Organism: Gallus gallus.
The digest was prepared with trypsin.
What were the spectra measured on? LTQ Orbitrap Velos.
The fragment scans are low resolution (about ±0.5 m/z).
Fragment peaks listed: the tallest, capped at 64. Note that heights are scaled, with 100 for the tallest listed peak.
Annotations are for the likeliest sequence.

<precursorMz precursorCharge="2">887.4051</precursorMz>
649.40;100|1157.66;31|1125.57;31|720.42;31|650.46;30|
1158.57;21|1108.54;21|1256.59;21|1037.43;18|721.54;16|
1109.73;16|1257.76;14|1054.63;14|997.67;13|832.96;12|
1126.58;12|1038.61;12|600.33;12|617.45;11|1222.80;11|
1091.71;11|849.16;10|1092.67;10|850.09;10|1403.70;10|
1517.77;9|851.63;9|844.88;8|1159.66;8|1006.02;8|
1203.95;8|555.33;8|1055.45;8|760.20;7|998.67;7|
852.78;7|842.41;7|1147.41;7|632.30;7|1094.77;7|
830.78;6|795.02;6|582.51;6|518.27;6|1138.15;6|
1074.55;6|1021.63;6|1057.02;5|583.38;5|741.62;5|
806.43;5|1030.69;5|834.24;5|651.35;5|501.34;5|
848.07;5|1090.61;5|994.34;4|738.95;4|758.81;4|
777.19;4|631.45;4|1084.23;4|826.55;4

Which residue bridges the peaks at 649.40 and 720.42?
The two peaks differ by 71.02; this matches alanine (A), residue mass 71.04.

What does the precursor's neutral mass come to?
The calculation (m/z − 1.00728) × 2 returns 1772.796 Da.

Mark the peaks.
649.40 (y6); 720.42 (y7); 997.67 (y9); 1157.66 (y10); 1256.59 (y11); 1403.70 (y12); 1517.77 (y13); 795.02 (y14++); 830.78 (y15++); 518.27 (b5); 617.45 (b6); 1054.63 (b9); 1125.57 (b10); 1222.80 (b11); 631.45 (y6-H2O); 501.34 (b5-NH3); 600.33 (b6-NH3); 1037.43 (b9-NH3); 1108.54 (b10-NH3); 650.46 (y6 isotope); 721.54 (y7 isotope); 998.67 (y9 isotope); 1038.61 (b9-NH3 isotope); 1055.45 (b9 isotope); 1109.73 (b10-NH3 isotope); 1126.58 (b10 isotope); 1158.57 (y10 isotope); 1257.76 (y11 isotope)

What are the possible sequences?
#1 NAANFVC(+57.02)NYAPSGNFK (0.99)

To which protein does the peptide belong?
GLI pathosis related 1 like 1 (GLIPR1L1, A0A8V0YJI2), residues 163 to 178.

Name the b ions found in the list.
b5, b6, b9, b10 and b11.

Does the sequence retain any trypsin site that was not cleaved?
There are none.